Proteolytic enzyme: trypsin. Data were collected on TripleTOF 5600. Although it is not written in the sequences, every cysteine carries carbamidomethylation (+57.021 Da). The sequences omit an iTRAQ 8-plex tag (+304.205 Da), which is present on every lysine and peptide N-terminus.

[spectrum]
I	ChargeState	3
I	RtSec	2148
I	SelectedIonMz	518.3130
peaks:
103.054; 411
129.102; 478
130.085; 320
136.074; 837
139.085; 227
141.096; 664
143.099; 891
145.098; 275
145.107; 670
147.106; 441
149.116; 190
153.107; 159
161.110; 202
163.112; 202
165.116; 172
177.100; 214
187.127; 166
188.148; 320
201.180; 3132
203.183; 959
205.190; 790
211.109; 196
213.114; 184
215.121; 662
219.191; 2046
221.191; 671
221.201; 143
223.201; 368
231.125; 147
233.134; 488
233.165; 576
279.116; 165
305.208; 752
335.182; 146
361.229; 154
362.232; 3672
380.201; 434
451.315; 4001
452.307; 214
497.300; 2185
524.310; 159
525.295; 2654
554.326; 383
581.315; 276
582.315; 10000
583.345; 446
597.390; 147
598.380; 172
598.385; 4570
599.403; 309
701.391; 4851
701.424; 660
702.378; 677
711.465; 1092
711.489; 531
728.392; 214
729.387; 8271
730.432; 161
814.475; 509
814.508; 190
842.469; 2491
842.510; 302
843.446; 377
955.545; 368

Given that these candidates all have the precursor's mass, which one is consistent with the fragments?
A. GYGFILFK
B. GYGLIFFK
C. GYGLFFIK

Answer: A

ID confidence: very high
What each peak is: 136.074 (imm Y), 305.208 (whole tag), 362.232 (b1), 451.315 (y1), 497.300 (a2), 525.295 (b2), 554.326 (a3), 582.315 (b3), 598.385 (y2), 701.391 (a4), 711.465 (y3), 729.387 (b4), 814.475 (a5), 842.469 (b5), 955.545 (b6)